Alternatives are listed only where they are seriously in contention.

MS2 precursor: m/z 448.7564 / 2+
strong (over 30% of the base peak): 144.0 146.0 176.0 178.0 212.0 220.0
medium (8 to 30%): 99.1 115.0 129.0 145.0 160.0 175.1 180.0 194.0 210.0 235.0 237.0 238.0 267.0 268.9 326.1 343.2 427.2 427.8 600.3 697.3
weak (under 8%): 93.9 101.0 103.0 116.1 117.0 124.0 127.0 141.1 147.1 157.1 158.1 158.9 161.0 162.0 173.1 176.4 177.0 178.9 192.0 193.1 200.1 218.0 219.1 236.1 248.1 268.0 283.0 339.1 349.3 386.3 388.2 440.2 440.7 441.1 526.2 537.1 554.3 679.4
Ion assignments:
175.1  y1
343.2  y3
600.3  y6
697.3  y7
200.1  b1
554.3  b5
157.1  y1-H2O
679.4  y7-H2O
326.1  y3-NH3 or b6++
Match: [Carbamyl]-RPSGIPAR
Conf.: leaning

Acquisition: The proteins underwent trypsin digestion. Fragmentation used: HCD. Expect fragment mass errors of up to 0.5 m/z.